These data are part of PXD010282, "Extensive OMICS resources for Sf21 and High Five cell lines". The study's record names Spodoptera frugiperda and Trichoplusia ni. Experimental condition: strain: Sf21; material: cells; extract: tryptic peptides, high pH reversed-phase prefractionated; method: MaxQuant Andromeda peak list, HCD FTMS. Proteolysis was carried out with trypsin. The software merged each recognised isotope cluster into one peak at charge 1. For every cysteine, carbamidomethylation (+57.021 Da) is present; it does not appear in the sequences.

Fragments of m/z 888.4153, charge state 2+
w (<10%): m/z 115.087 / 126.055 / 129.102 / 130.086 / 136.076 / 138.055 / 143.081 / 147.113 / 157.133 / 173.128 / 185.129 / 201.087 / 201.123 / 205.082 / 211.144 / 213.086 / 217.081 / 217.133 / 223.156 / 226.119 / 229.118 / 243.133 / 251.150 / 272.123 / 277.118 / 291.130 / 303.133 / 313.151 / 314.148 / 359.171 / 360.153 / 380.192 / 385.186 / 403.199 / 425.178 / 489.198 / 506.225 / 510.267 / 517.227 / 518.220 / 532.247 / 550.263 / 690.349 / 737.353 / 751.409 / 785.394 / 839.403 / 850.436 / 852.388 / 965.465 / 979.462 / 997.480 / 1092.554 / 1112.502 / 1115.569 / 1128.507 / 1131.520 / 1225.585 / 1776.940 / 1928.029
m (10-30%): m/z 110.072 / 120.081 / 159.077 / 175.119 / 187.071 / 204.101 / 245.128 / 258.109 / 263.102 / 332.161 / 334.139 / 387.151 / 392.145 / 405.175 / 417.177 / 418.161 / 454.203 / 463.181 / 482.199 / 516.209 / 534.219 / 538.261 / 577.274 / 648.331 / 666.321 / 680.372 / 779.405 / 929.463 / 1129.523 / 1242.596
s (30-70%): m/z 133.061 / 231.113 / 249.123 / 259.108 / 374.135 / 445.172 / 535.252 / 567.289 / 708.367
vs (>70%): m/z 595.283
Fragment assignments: imm H = 110.072; imm F = 120.081; y1 = 133.061; y2-17 = 187.071; y2 = 204.101; a2 = 249.123; internal DAA = 258.109; b2-18 = 259.108; b2 = 277.118; y3 = 291.130; internal PFS-18 = 314.148; internal PFS = 332.161; internal FDA = 334.139; b3-18 = 374.135; internal EHL = 380.192; b3 = 392.145; internal PFSA = 403.199; internal FDAA = 405.175; internal GTEH = 425.178; b4-18 = 445.172; b4 = 463.181; a5 = 506.225; b5-18 = 516.209; y5-17 = 518.220; b5 = 534.219; y5 = 535.252; y6 = 648.331; y7 = 785.394; y9-18 = 997.480; y11-17 = 1112.502; y11 = 1129.523; y12-17 = 1225.585
Sequence: EFDAAIGGTEHLPFSAN [firm]
Calculated monoisotopic mass: 1774.8162 Da
Mass error: -0.1 ppm
Explained intensity: 46%
Backbone bonds with an ion: 11 of 16
Specificity: one end was not made by the enzyme
Residues the ladder does not order: E1-F2, G7-E10, P13-F14